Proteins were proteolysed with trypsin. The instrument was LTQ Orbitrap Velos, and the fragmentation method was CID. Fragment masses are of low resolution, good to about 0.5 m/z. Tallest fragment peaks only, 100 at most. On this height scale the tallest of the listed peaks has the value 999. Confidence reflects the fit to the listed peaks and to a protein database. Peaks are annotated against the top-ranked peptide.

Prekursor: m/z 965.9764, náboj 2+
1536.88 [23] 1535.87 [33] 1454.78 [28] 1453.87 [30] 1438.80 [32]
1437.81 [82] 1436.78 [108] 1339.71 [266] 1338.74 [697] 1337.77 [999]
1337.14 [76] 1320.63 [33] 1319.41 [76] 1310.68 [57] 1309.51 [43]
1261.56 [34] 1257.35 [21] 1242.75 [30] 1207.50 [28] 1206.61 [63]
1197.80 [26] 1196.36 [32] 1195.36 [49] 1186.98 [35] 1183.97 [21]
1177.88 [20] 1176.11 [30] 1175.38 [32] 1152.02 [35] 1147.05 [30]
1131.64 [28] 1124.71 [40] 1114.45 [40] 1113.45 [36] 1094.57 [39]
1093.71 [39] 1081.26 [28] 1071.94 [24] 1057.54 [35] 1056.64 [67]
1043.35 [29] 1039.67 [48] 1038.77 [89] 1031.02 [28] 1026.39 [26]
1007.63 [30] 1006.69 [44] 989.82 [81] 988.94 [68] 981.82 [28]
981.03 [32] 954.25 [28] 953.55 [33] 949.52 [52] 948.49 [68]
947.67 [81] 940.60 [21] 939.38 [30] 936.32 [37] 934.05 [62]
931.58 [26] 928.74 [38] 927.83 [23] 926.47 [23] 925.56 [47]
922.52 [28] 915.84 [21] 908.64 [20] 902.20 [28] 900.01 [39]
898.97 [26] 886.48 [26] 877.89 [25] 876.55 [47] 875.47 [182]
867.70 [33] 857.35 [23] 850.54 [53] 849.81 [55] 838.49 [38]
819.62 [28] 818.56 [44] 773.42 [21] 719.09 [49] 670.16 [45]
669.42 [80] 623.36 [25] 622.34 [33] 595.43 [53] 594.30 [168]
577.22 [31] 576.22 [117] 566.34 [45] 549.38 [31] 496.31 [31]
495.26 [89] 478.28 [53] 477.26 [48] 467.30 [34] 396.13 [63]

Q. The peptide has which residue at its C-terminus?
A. K, lysine.

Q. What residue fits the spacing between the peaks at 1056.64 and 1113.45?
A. Gap: 56.81 | Match: glycine (G) | Residue mass: 57.02

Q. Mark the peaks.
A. 396.13 (b3) | 467.30 (a4) | 477.26 (b4-H2O) | 478.28 (y4) | 495.26 (b4) | 496.31 (b4 iso1) | 566.34 (a5) | 576.22 (b5-H2O) | 577.22 (b5-H2O iso1) | 594.30 (b5) | 595.43 (b5 iso1) | 622.34 (y6) | 669.42 (y13++) | 818.56 (y8) | 819.62 (y8 iso1) | 838.49 (b7) | 875.47 (y9) | 876.55 (y9 iso1) | 925.56 (b8) | 926.47 (b8 iso1) | 1056.64 (b9) | 1057.54 (b9 iso1) | 1113.45 (b10) | 1337.77 (y13) | 1338.74 (y13 iso1) | 1436.78 (y14) | 1437.81 (y14 iso1) | 1535.87 (y15) | 1536.88 (y15 iso1)

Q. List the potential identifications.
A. TMYVVPFSMGPVGSPFSK
Probability: 99%